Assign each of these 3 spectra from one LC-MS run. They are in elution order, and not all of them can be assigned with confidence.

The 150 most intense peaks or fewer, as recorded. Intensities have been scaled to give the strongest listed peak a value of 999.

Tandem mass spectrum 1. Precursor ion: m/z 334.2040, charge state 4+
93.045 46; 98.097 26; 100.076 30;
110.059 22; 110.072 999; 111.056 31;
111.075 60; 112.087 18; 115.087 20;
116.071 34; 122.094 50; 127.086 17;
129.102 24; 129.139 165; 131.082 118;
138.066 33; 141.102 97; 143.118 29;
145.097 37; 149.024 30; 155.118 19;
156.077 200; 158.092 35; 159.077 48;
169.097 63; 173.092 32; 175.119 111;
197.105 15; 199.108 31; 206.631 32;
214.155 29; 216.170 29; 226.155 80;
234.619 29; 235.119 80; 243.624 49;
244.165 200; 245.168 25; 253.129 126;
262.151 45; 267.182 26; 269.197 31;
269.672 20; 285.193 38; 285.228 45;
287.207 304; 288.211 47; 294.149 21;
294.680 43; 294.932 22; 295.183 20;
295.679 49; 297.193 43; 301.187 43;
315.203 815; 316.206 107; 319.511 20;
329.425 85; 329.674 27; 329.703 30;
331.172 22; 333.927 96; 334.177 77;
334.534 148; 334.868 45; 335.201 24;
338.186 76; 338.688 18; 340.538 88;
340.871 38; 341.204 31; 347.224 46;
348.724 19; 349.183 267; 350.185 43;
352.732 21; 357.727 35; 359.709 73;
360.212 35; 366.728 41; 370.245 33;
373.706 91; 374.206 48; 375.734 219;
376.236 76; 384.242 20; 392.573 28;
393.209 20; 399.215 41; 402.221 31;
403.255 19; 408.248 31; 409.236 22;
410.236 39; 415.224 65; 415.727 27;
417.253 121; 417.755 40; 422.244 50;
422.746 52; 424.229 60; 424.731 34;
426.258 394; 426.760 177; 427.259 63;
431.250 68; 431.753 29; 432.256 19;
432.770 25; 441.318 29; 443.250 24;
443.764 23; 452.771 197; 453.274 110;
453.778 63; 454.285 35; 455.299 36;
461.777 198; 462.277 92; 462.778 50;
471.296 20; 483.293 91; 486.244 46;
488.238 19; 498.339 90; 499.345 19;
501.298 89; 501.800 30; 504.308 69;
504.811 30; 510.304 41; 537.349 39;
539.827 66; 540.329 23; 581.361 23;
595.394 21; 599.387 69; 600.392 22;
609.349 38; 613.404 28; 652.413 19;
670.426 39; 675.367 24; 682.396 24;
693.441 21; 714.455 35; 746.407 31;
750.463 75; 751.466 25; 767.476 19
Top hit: LVAQATSGAKFLK
Confidence in the match: favoured, 65%
Matched peaks: 129.10 y1-H2O | 329.70 precursor-H2O++++ | 366.73 y7-H2O++ | 375.73 y7++ | 376.24 y7++ isotope | 417.25 y8-H2O++ | 417.76 y8-H2O++ isotope | 426.26 y8++ | 426.76 y8++ isotope | 427.26 y8++ 2nd isotope | 452.77 y9-H2O++ | 453.27 y9-H2O++ isotope | 453.78 y9-H2O++ 2nd isotope | 454.29 y9-H2O++ 3rd isotope | 461.78 y9++ | 462.28 y9++ isotope | 462.78 y9++ 2nd isotope | 483.29 b5 | 750.46 y7 | 751.47 y7 isotope

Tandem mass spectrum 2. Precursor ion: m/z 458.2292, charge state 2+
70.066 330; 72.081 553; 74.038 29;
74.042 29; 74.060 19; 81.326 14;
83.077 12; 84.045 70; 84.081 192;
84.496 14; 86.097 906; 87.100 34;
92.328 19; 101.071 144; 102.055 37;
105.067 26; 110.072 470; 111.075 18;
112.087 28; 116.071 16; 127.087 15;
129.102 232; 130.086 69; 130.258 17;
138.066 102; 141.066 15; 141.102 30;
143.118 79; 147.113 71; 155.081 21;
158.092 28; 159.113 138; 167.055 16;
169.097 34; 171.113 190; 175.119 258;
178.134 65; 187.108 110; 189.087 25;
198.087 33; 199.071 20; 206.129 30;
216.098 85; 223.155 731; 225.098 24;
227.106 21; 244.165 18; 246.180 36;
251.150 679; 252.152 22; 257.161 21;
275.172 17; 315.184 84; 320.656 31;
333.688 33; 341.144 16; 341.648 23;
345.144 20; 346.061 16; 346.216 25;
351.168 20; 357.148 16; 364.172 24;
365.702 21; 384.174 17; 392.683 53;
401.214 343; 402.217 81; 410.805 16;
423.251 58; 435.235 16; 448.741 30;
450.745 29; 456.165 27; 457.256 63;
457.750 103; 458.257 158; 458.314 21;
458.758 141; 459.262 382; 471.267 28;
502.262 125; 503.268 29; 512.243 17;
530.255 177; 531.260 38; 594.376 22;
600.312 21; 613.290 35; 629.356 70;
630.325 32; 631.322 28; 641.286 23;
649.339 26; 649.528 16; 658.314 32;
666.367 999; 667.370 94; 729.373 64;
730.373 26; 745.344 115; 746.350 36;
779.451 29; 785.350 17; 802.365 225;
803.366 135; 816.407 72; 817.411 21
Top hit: LGSQEPER
Confidence in the match: secure, 99%
Formula: C37H62N12O15 | Order not fixed by the main ion series: P6-E7
Matched peaks: 70.07 immonium P | 84.05 immonium E-H2O | 86.10 immonium L/I | 87.10 immonium L/I isotope | 101.07 immonium Q | 102.06 immonium E | 112.09 immonium R-NH3 | 143.12 a2 | 158.09 y1-NH3 | 171.11 b2 | 175.12 y1 | 320.66 y5-H2O++ | 364.17 y6-H2O++ | 392.68 y7-H2O++ | 401.21 y3 | 402.22 y3 isotope | 512.24 y4-H2O | 530.26 y4 | 531.26 y4 isotope | 641.29 y5-NH3 | 658.31 y5 | 745.34 y6 | 746.35 y6 isotope | 802.37 y7 | 803.37 y7 isotope

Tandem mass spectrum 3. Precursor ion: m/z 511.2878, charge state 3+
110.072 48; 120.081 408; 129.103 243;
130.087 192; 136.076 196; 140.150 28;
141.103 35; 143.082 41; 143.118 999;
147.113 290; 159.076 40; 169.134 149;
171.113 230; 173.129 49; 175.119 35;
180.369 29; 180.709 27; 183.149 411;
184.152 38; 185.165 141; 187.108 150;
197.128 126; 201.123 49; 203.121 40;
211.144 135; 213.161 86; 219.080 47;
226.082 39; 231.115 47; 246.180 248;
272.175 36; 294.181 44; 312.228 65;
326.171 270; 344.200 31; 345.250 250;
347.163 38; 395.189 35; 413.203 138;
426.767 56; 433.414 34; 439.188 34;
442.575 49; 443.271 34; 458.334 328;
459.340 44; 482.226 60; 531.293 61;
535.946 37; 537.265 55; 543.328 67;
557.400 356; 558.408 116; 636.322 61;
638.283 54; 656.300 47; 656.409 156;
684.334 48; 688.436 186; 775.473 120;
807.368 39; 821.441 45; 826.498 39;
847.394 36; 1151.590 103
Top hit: GIPLDSSSSMVIVVK
Confidence in the match: secure, 99%
Formula: C67H118N16O22S | Order not fixed by the main ion series: G1-I2, P3-L4, D5-S8
Matched peaks: 129.10 y1-H2O | 130.09 y1-NH3 | 143.12 a2 | 147.11 y1 | 171.11 b2 | 173.13 y3++ | 183.15 int. IP-CO | 184.15 int. IP-CO isotope | 185.17 int. VI-CO | 203.12 int. MV-CO | 211.14 int. IP | 213.16 int. VI | 219.08 int. SM | 231.12 int. MV | 246.18 y2 | 312.23 int. VIV | 326.17 int. PLD | 344.20 int. MVI | 345.25 y3 | 413.20 int. PLDS | 443.27 int. MVIV | 458.33 y4 | 459.34 y4 isotope | 557.40 y5 | 558.41 y5 isotope | 688.44 y6 | 775.47 y7 | 1151.59 y11

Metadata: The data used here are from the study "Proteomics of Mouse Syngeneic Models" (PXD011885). Organism: Mus musculus. Sample details: strain: 4T1; tumor type: breast cancer; extract: membrane-enriched fraction. The peptides come from proteins digested with trypsin. The fragmentation method was HCD, and the measurements were made on Q Exactive.